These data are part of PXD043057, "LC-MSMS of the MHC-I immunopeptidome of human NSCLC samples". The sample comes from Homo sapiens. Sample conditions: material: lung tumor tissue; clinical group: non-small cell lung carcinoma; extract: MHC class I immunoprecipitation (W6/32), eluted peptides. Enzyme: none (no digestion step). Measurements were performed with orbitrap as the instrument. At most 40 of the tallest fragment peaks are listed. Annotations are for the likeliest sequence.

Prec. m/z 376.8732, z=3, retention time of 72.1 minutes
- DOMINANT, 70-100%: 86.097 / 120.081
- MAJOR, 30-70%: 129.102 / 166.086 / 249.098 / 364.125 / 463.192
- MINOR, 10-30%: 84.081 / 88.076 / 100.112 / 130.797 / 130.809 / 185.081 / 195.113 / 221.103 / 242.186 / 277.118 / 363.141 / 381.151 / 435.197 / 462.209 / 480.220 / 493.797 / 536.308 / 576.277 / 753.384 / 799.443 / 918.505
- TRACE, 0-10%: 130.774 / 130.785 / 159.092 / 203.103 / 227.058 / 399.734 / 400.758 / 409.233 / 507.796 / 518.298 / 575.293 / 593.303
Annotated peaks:
- 84.081: immonium K-NH3
- 86.097: immonium L/I
- 120.081: immonium F
- 166.086: y1
- 242.186: int. LK
- 249.098: b2-NH3
- 277.118: y2-H2O
- 363.141: b3-H2O
- 364.125: b3-NH3
- 381.151: b3
- 409.233: b7-NH3 2+
- 462.209: b4-H2O
- 463.192: b4-NH3
- 480.220: b4
- 518.298: y4-H2O
- 536.308: y4
- 575.293: b5-H2O
- 576.277: b5-NH3
- 593.303: b5
Candidate peptides:
* QHDVLKLEF, 0.99
Elemental formula: C52H81N13O15; Explained intensity: 65%; Bonds covered: 4 of 8; Protein: Calcium uptake protein 1, mitochondrial (MICU1, Q9BPX6); Residues: 304-312; Protein's organism: Homo sapiens; Order taken from the database: Q1-D3, K6-E8